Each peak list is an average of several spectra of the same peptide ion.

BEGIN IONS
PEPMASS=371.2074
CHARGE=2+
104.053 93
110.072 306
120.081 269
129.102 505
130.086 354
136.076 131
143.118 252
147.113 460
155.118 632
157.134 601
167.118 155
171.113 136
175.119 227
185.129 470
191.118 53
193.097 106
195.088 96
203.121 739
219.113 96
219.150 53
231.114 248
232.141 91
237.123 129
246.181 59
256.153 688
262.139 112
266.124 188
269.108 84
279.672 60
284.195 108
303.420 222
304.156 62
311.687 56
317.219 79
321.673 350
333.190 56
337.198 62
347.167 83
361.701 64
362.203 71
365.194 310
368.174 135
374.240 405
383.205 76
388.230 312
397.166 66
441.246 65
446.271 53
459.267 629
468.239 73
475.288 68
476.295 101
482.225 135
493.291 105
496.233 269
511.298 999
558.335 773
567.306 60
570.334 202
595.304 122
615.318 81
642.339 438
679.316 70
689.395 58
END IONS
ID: VMHGAVK [almost certain]
Mods: none | Molecular formula: C32H56N10O8S | Share of listed intensity explained: 53% | Cleavages seen: 6 of 6 | From protein: Uncharacterized protein YeaR (yeaR, P64488) | Position in protein: 45-51 | Residues whose order the peaks leave open: none
Ion assignments: imm M 104.053 | imm H 110.072 | y1-H2O 129.102 | y1-NH3 130.086 | int AV-CO 143.118 | y1 147.113 | int AV 171.113 | int HG 195.088 | a2 203.121 | b2 231.114 | y2 246.181 | y5²⁺ 256.153 | int HGA 266.124 | int MH 269.108 | y3 317.219 | y6²⁺ 321.673 | prec-H2O²⁺ 362.203 | int HGAV 365.194 | b3 368.174 | y4 374.240 | int MHGA 397.166 | a5 468.239 | b5 496.233 | y5 511.298 | a6 567.306 | b6 595.304 | y6 642.339

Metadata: Derived from Escherichia coli. The fragmentation method was HCD.